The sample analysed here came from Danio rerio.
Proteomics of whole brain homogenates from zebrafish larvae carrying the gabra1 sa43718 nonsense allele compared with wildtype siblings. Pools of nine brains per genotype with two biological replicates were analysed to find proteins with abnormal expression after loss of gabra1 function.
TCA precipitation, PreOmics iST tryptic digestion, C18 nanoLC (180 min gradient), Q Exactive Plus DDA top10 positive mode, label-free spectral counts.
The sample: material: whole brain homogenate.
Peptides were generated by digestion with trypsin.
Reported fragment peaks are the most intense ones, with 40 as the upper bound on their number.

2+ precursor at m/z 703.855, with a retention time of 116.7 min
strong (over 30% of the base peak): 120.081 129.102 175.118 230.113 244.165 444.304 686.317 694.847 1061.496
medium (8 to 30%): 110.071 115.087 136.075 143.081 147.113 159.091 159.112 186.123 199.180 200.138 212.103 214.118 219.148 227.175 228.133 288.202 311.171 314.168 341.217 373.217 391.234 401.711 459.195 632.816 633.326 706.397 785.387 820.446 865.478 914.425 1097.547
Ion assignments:
115.087: a2
120.081: imm. F
143.081: b2
175.118: y1
212.103: b3-H2O
230.113: b3
288.202: y2
311.171: b4-H2O
401.711: y6^2
444.304: y3
632.816: y10^2
694.847: p-H2O^2
785.387: y6-NH3
914.425: y7-NH3
1061.496: y8-NH3
ID: AASVFENEDRLR (confidence 99%)
Calculated mass: 1405.6950 Da
Share of listed intensity explained: 47%
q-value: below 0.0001
Measured neutral mass: 1405.695 Da